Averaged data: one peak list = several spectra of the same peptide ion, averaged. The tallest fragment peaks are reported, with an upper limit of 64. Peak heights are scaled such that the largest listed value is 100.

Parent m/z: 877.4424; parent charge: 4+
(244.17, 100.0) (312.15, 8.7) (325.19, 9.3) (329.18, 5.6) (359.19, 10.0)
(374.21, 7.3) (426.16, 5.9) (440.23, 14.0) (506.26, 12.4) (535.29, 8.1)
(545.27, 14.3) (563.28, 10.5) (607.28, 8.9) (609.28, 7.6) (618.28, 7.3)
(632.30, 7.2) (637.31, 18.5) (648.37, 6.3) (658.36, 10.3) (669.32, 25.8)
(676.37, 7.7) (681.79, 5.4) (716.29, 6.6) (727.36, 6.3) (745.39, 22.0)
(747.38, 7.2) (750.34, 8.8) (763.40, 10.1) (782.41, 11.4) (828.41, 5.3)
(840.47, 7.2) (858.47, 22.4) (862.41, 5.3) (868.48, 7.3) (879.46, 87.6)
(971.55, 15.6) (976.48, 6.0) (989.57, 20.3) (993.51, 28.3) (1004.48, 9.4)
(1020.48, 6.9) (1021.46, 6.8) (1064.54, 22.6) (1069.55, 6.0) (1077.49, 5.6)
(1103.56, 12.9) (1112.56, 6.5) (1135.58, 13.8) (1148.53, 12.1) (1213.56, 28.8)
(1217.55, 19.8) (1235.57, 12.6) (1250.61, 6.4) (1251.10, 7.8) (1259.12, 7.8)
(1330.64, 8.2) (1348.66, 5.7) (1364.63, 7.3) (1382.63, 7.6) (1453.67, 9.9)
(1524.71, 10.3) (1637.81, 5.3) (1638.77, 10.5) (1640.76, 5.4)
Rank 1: LAGTGYLSILPVDQ[+0.9840]GVEHSAGASFAANPLYFDPK
Estimated confidence: 0.90
Mods: deamidation on Q14
Elemental formula: C161H240N38O50
Protein match: Fructose-bisphosphate aldolase class 1 (fbaB, P0A991)
Protein's organism: Escherichia coli
Order taken from the database: L1-Y6, P11-H18, S19-A22, S23-F24, P33-K34
Fragment ions:
244.17 y2
359.19 y3
506.26 y4
669.32 y5
782.41 y6
879.46 y7
440.23 y7²⁺
993.51 y8
1064.54 y9
1135.58 y10
828.41 y16²⁺
563.28 b6
676.37 b7
763.40 b8
989.57 b10
1069.55 b22²⁺
976.48 y8-NH3
1637.81 y16-H2O
1638.77 y16-NH3
1251.10 y24-NH3²⁺
325.19 b4-H2O
545.27 b6-H2O
658.36 b7-H2O
745.39 b8-H2O
858.47 b9-H2O
971.55 b10-H2O
535.29 a6
648.37 a7
312.15 internal-PVD
374.21 internal-PLY
426.16 internal-YFD

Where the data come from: Sample origin: Escherichia coli. Fragmented by HCD.